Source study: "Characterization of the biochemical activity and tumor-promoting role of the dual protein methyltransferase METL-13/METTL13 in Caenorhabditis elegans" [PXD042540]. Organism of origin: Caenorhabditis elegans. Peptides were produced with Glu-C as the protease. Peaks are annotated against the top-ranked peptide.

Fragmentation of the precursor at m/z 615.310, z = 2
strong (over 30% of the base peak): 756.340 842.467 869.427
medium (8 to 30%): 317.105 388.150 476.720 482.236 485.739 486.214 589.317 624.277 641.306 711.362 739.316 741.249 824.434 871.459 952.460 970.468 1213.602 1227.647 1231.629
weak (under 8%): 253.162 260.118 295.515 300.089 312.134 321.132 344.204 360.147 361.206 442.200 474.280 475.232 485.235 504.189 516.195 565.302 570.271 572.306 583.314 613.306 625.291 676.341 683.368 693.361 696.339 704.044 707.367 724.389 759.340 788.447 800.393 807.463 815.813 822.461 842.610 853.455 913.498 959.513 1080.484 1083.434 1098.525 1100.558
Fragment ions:
ion	m/z
y3	361.206
y5	589.317
b7-NH3	624.277
b7	641.306
b8-NH3	739.316
b8	756.340
y8	842.467
b9	869.427
y9	913.498
b10-H2O	952.460
b10	970.468
b11	1098.525
Candidates:
  MNAAPGVDLTQL (99%)
Modifications: none | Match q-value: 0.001 | Precursor neutral mass: 1228.605 Da | Cleavage: one end was not made by the enzyme